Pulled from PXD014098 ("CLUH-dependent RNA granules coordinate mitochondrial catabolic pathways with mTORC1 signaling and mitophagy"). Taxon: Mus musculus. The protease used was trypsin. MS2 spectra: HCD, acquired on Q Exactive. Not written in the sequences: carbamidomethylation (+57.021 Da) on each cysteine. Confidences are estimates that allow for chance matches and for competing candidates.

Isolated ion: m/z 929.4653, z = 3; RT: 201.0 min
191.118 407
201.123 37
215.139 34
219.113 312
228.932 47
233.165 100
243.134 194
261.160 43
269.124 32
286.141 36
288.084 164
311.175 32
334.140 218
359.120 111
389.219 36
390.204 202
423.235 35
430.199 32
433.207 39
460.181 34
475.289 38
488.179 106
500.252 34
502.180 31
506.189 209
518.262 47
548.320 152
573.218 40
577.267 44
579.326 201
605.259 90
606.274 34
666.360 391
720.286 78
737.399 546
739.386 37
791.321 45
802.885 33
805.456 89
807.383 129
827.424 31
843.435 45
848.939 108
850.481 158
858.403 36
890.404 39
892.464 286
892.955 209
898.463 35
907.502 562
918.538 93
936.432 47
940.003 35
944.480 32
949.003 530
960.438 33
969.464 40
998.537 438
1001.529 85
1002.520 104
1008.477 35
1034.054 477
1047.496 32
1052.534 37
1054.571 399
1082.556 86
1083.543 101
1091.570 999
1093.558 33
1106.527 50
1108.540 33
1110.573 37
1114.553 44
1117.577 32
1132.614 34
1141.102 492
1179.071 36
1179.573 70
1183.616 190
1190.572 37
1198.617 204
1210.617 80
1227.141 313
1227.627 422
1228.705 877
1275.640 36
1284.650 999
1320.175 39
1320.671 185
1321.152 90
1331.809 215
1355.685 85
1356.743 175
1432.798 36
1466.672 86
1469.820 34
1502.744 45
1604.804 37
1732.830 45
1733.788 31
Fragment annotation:
y3	423.235
y5	579.326
y6	666.360
y7	737.399
y8	850.481
y9	907.502
y10	1054.571
y11	1183.616
y16(2+)	848.939
y17(2+)	892.464
y18(2+)	949.003
y19(2+)	998.537
y20(2+)	1034.054
y21(2+)	1091.570
y22(2+)	1141.102
y23(2+)	1198.617
b2	219.113
b3	334.140
b5	506.189
b6	605.259
b7	720.286
b8	791.321
b17	1732.830
y18-H2O(2+)	940.003
y21-H2O(2+)	1082.556
y25-H2O(2+)	1275.640
b5-H2O	488.179
b17-NH3(2+)	858.403
b19-NH3(2+)	960.438
a2	191.118
a6	577.267
int(LS)	201.123
int(VDA)	286.141
int(DGD)	288.084
int(ADGD)	359.120
int(FGLA)	389.219
Sequence: FADGDVDAVLSRANATEFGLASGVFTR (very strong, 99%)
Modified residues: none; Molecular formula: C122H188N34O41; Theoretical neutral mass: 2785.3671 Da; Matched intensity: 55%; Bond coverage: 18 of 26; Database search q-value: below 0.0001; Neutral mass: 2785.374 Da; Residues whose order the peaks leave open: F1-A2, R12-T16, G23-V24, F25-R27
Likely interfering peptide: LEFIQPNVISGIPIYR, 2+, precursor 930.03. Ions: b2 243.134, b3 390.204, y4 548.320, y7 805.456, y8 918.538, y11 1228.705